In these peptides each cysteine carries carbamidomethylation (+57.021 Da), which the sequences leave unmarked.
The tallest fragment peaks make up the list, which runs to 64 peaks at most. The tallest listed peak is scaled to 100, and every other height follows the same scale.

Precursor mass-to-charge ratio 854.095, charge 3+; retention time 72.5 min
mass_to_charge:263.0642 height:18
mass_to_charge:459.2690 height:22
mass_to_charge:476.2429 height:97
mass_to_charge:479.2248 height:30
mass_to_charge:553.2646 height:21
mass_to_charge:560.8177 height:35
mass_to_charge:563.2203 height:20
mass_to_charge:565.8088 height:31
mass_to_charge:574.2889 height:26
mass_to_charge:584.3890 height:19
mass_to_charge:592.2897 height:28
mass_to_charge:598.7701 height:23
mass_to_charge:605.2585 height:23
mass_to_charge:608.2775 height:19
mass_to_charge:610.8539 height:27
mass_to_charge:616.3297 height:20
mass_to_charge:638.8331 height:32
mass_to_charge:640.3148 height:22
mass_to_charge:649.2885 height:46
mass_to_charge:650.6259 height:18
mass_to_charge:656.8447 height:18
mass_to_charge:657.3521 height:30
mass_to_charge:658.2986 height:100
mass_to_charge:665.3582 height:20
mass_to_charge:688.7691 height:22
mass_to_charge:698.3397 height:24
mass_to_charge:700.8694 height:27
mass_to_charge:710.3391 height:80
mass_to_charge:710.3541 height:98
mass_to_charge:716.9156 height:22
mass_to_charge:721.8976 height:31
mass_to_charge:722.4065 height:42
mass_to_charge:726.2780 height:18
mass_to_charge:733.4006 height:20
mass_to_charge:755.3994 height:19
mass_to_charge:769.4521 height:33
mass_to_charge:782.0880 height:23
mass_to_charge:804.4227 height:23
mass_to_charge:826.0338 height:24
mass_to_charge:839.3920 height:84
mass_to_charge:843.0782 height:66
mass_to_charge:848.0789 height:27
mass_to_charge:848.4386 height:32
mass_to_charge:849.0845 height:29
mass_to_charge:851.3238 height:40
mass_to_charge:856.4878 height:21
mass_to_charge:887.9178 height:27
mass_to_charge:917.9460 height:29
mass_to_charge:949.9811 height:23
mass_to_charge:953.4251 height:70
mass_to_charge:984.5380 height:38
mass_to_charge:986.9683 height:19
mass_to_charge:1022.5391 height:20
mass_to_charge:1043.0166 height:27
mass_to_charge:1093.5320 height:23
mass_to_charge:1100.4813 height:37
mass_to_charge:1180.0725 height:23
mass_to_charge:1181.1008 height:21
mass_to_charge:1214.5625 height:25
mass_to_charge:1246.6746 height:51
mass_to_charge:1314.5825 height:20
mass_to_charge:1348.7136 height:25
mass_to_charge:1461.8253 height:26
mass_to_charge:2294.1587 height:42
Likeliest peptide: KIDLLDASQYVTIM[Oxidation]NEAYTNGGK (0.90)
Mods: oxidation on M14 | Formula: C111H178N28O39S | Monoisotopic mass: 2559.2527 Da | Matched intensity: 39% | Backbone bonds with an ion: 10 of 22 | Measured neutral mass: 2559.263 Da
Peak annotations:
  476.2429 y5
  598.7701 y11-NH3++
  649.2885 y12-NH3++
  665.3582 b12-H2O++
  698.3397 y13-H2O++
  710.3541 y7
  721.8976 b13-H2O++
  769.4521 b7
  804.4227 b14++
  839.3920 y8
  848.0789 precursor-H2O+++
  856.4878 b8
  887.9178 y16-NH3++
  953.4251 y9
  984.5380 b9
  1043.0166 b18++
  1093.5320 b19++
  1100.4813 y10
  1246.6746 b11
  1314.5825 y12

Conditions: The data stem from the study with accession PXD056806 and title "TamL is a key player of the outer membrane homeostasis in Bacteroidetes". Sample species: Flavobacterium johnsoniae. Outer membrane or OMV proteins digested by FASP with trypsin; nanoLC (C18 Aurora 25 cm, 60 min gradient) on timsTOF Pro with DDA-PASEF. Sample details: medium: CYE medium. Digestion: trypsin. The spectra were recorded on timsTOF Pro.